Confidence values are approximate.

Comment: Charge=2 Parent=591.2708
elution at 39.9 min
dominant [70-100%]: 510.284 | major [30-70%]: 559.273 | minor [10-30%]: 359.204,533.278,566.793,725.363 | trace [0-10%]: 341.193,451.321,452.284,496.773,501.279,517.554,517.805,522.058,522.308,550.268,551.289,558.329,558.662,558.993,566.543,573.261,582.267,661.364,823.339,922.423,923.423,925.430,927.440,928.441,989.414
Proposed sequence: [TMTpro]-FGM[Oxidation]S[Phospho]PSR
Confidence: 0.90
Next best: none
Modified residues: a TMTpro tag on the N-terminus, oxidation on M3 and phosphorylation on S4; Chemical formula: C41[13C]7H78N11[15N]2O17PS; Intensity explained: 28%; Protein match: Cell division cycle protein 48 homologue, putative (PF3D7_0619400, C6KT34); Species: Plasmodium falciparum; Observed mass: 1180.527 Da
Marked peaks: y3-H2O = 341.193; y3 = 359.204; b1 = 452.284; parent-CH4SO++ = 559.273; parent-H2O++ = 582.267; b4-H3PO4 = 725.363; b4 = 823.339; b6-H2O = 989.414

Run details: The origin of the sample is Plasmodium falciparum 3D7. Experimental condition: strain: 3D7; material: schizonts; treatment: compound 2 for 2 h then washout for 15 min; extract: phosphopeptides (SMOAC TiO2 and Fe-NTA), high pH reversed-phase fraction; tmt mix: PKG-GFP control, pkg T695A and pkg T695E lines (rapamycin treated), 3 biological x 2 technical replicates; fraction: 4. Proteolysis was carried out with trypsin. Fragmentation by CID; spectra measured on Orbitrap Eclipse.